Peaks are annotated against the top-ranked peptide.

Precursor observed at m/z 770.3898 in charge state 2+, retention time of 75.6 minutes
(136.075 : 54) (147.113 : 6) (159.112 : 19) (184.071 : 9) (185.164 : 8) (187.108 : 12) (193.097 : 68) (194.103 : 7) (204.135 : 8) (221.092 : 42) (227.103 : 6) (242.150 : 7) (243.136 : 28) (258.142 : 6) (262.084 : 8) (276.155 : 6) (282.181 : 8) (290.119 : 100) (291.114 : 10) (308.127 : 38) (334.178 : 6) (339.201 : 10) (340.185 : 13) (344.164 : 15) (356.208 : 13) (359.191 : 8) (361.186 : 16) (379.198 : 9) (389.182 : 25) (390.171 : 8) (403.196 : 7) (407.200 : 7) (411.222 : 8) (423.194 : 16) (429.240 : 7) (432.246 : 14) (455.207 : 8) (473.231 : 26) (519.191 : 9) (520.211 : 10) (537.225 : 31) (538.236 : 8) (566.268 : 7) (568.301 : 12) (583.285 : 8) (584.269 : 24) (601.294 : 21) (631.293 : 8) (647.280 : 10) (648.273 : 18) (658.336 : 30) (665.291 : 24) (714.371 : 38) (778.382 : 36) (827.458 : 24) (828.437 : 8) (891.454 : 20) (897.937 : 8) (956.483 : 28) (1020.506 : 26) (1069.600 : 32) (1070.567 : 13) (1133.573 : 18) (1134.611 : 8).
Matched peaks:
- y(1), 147.113
- y(2), 276.155
- y(3), 423.194
- y(4), 537.225
- y(5), 665.291
- y(6), 778.382
- y(7), 891.454
- y(8), 1020.506
- y(9), 1133.573
- b(2), 221.092
- b(3), 308.127
- b(4), 407.200
- y(2)-H2O, 258.142
- y(3)-CH4SO, 359.191
- y(4)-NH3, 520.211
- y(5)-CH4SO, 601.294
- y(5)-H2O, 647.280
- y(5)-NH3, 648.273
- y(7)-CH4SO, 827.458
- b(3)-H2O, 290.119
- b(4)-H2O, 389.182
- a(2), 193.097
- a(4), 379.198
- int. SV-CO, 159.112
- int. SV, 187.108
- int. IQ, 242.150
- int. LE, 243.136
- int. NM[Oxidation], 262.084
- imm(Y), 136.075
Plausible peptides:
  GYSVLEIIQNM[Oxidation]EK, probability 99%
Molecular formula: C67H110N16O23S
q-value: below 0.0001

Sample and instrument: Organisms in this study: Streptococcus pneumoniae TIGR4 and Streptococcus pneumoniae D39. The sample was digested using trypsin. The peptides were measured on Q Exactive HF.